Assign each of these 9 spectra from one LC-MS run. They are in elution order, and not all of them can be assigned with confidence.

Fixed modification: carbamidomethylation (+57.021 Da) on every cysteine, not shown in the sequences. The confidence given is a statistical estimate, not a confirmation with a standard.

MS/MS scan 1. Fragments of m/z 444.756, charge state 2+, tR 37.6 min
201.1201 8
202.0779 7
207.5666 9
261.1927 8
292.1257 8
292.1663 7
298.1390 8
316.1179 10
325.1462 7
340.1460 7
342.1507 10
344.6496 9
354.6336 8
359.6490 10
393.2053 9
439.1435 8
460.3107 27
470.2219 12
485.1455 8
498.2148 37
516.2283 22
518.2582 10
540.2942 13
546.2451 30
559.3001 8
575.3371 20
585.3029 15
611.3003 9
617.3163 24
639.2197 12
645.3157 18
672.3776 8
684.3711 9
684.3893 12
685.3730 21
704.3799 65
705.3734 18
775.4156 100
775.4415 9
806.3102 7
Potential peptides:
* LAEDLSIK	confident, 98%
Mods: none
Calculated mass: 887.4964 Da
Species: Flavobacterium johnsoniae
Peak identities: 460.3107 is y4+, 575.3371 is y5+ +D, 704.3799 is y6+ +E, 775.4156 is y7+ +A, 611.3003 is b6-H2O+

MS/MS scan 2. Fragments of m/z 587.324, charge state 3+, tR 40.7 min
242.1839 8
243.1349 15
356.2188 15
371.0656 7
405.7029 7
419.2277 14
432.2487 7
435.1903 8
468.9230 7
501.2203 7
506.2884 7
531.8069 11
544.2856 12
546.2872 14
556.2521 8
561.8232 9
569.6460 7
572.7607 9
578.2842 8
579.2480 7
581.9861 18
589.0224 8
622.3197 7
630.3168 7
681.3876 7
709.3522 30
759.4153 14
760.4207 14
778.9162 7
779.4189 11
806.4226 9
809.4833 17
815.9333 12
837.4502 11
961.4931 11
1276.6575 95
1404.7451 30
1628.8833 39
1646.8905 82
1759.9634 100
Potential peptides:
* IEIKPQVDKYNIN[Deamidated]GK	fairly confident, 90%
Mods: deamidation on N13
Calculated mass: 1758.9516 Da
Species: Flavobacterium johnsoniae
Peak identities: 432.2487 is y4+, 546.2872 is y5+ +N, 709.3522 is y6+ +Y, 837.4502 is y7+ +K, 419.2277 is y7++, 1276.6575 is y11+, 1404.7451 is y12+ +K, 468.9230 is y12+++, 759.4153 is y13++ +I, 1646.8905 is y14+ +E, 243.1349 is b2+ +IE, 356.2188 is b3+ +I, 778.9162 is b13++, 630.3168 is y11-NH3++, 1628.8833 is y14-H2O+, 1759.9634 is precursor+, 779.4189 is b13++ iso1

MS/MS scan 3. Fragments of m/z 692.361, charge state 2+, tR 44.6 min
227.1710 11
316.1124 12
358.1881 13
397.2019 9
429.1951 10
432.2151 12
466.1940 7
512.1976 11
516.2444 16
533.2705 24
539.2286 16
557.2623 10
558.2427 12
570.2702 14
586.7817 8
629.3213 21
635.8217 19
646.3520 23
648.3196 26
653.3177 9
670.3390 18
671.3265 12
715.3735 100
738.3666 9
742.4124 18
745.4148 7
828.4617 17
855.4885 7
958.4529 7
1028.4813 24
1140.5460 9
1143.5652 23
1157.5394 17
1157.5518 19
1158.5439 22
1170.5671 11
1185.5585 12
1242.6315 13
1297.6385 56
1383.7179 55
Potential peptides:
* LLQ[Ammonia-loss]ADDVITNNGK	tentative, 50%
Peak identities: 432.2151 is y4+, 533.2705 is y5+ +T, 646.3520 is y6+ +I, 745.4148 is y7+ +V, 1157.5394 is y11+, 635.8217 is y12++ +L, 227.1710 is b2+ +LL, 738.3666 is b7+, 516.2444 is y5-NH3+, 629.3213 is y6-NH3+, 958.4529 is y9-NH3+, 1028.4813 is y10-H2O+, 570.2702 is y11-H2O++, 1383.7179 is precursor+, 1158.5439 is y11+ iso1

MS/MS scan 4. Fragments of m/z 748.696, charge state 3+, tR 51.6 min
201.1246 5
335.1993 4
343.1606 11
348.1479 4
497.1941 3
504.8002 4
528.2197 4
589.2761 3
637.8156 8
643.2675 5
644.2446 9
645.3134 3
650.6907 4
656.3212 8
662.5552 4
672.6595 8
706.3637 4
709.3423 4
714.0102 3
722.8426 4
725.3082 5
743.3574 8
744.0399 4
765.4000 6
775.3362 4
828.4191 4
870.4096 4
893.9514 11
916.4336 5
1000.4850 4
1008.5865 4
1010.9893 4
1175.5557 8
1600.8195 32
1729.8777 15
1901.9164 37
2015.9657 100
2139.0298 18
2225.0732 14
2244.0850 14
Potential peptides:
* N[Deamidated]INDGEAVRVPYSTATGYTSK	tentative, 60%
* NIN[Deamidated]DGEAVRVPYSTATGYTSK	tentative, 40%
Species: Flavobacterium johnsoniae
Peak identities under the best match: 656.3212 is y6+, 1175.5557 is y11+, 637.8156 is y12++ +V, 765.4000 is y14++ +VR, 1600.8195 is y15+ +A, 1729.8777 is y16+ +E, 893.9514 is y17++ +G, 1901.9164 is y18+ +D, 2015.9657 is y19+ +N, 672.6595 is y19+++, 343.1606 is b3+ +N[Deamidated]IN, 644.2446 is b6+ +DGE, 709.3423 is y7-H2O+, 497.1941 is b5-H2O+, 201.1246 is a2+, 2244.0850 is precursor+

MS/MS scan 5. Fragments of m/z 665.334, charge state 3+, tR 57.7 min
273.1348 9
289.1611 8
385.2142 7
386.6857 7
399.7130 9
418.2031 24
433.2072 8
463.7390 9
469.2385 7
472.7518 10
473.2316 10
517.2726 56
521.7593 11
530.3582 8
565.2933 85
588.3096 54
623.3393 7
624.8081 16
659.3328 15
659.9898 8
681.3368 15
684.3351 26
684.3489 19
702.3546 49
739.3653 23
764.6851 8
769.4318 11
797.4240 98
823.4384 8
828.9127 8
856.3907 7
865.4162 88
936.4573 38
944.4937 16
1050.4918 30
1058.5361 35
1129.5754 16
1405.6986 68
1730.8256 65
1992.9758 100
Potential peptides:
* AGIRNN[Deamidated]GIFNAYNAVENR	leaning, 70%
* AGIRN[Deamidated]NGIFNAYNAVENR	doubtful, 20%
Peak identities under the best match: 289.1611 is y2+ +NR, 418.2031 is y3+ +E, 517.2726 is y4+ +V, 588.3096 is y5+ +A, 702.3546 is y6+ +N, 865.4162 is y7+ +Y, 433.2072 is y7++, 936.4573 is y8+ +A, 1050.4918 is y9+ +N, 684.3351 is y12++ +GIF, 684.3489 is b7+, 797.4240 is b8+ +I, 944.4937 is b9+ +F, 472.7518 is b9++, 1058.5361 is b10+ +N, 1129.5754 is b11+ +A, 565.2933 is b11++, 739.3653 is b14++ +YNA, 463.7390 is b9-H2O++, 769.4318 is a8+, 659.3328 is precursor-H2O+++

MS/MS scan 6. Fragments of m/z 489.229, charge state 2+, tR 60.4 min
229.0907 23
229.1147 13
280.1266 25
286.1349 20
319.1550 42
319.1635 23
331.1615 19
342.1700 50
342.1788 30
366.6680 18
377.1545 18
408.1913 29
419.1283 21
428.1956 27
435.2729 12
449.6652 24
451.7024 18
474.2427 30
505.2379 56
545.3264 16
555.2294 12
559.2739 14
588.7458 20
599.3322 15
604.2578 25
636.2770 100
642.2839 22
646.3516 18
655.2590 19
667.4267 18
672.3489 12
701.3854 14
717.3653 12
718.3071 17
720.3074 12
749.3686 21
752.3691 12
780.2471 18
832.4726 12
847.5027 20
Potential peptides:
* NNLMWDGK	fairly confident, 95%
Mods: none
Calculated mass: 976.4437 Da
Species: Flavobacterium johnsoniae
Peak identities: 319.1635 is y3+ +DGK, 505.2379 is y4+ +W, 636.2770 is y5+ +M, 749.3686 is y6+ +L, 229.0907 is b2+ +NN, 342.1788 is b3+ +L, 366.6680 is y6-NH3++

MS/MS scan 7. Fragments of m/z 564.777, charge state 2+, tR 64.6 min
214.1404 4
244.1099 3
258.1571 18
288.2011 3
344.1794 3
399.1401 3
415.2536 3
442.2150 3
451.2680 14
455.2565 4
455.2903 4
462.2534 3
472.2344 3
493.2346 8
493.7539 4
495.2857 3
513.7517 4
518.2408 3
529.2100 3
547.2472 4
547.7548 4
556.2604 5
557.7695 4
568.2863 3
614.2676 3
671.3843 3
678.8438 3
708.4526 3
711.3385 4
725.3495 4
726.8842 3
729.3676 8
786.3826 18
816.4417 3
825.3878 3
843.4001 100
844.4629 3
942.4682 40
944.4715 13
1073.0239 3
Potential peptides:
* WVGGYDYIR	confident, 99%
Mods: none
Calculated mass: 1127.5400 Da
Peak identities: 288.2011 is y2+ +IR, 451.2680 is y3+ +Y, 729.3676 is y5+ +YD, 786.3826 is y6+ +G, 843.4001 is y7+ +G, 942.4682 is y8+ +V, 711.3385 is y5-H2O+, 825.3878 is y7-H2O+, 258.1571 is a2+, 556.2604 is precursor-NH3++

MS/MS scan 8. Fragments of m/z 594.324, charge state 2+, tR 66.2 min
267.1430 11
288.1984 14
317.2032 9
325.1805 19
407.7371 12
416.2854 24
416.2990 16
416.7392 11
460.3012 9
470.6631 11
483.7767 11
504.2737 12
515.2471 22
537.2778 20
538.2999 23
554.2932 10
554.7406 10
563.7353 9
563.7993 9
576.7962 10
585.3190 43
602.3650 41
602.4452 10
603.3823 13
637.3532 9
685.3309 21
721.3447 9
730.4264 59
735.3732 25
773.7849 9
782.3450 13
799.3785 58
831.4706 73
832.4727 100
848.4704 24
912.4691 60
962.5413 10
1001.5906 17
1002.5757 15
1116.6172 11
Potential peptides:
* AN[Deamidated]GLTQWVGIK	confident, 98%
Mods: deamidation on N2
Calculated mass: 1186.6346 Da
Peak identities: 416.2854 is y4+, 602.3650 is y5+ +W, 730.4264 is y6+ +Q, 831.4706 is y7+ +T, 1001.5906 is y9+ +GL, 1116.6172 is y10+ +N[Deamidated], 585.3190 is precursor-H2O++

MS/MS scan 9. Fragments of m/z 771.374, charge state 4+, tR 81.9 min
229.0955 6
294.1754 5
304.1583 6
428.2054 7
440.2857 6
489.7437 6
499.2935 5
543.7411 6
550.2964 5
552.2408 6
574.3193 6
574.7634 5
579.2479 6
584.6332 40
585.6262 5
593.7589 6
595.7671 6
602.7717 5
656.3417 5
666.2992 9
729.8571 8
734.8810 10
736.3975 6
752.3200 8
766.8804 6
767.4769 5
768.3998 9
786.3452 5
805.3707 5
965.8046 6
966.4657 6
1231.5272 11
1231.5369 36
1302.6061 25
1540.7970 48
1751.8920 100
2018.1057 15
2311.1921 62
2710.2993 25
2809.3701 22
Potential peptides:
* WSVSGDREDAAGVPDAPSHFQHTAGLVFK selected as M+1	tentative, 55%
Peak identities: 294.1754 is y2+ +FK, 574.3193 is y10++, 734.8810 is y13++ +PSH, 1751.8920 is y16+ +PDA, 584.6332 is y16+++, 965.8046 is y28+++, 552.2408 is b10++, 1231.5369 is b12+ +AG, 579.2479 is b11-NH3++, 766.8804 is precursor-NH3++++

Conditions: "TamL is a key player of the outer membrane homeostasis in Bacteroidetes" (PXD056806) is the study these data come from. Sampled organism(s): Flavobacterium johnsoniae. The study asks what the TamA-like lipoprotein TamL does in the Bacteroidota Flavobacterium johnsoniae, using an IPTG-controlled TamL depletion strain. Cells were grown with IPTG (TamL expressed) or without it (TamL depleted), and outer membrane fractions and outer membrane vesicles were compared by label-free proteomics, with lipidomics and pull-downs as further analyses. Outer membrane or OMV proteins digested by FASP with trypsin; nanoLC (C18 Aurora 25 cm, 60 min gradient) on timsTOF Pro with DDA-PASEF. The sample: medium: CYE medium. Protease: trypsin. What were the spectra measured on? timsTOF Pro.